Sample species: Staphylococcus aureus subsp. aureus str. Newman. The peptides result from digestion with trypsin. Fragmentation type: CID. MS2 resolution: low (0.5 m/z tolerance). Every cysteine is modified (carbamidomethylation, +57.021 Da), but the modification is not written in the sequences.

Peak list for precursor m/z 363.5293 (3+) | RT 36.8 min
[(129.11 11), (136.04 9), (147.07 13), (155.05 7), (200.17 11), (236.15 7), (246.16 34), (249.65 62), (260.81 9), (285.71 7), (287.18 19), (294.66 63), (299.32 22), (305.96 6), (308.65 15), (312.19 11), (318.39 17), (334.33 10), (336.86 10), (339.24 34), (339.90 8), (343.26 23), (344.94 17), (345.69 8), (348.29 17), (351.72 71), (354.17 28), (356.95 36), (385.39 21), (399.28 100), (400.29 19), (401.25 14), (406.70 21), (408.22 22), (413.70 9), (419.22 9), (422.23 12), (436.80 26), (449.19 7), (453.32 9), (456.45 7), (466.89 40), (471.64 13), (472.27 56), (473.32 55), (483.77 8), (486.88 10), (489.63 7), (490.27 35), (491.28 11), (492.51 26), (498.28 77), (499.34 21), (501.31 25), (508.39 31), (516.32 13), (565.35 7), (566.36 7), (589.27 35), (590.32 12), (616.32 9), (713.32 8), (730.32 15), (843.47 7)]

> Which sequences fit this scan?
SEHVYNLVK
Conf.: almost certain, 98%

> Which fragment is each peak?
y1	147.07
y2	246.16
y7²⁺	436.80
y8²⁺	501.31
b3	354.17
b4	453.32
b5	616.32
b5²⁺	308.65
b6	730.32
b7	843.47
b7²⁺	422.23
b8²⁺	471.64
y1-H2O	129.11
Y immonium	136.04

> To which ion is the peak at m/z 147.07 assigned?
m/z 147.07 is identified as y1, representing the last residue (K), charge 1+.

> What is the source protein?
NADPH-dependent oxidoreductase (NWMN_0373, A0A0H3KED1), residues 2 to 10.

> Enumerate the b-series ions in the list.
b3, b4, b5, b6, b7 and b8.

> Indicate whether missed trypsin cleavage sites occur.
Count: 0.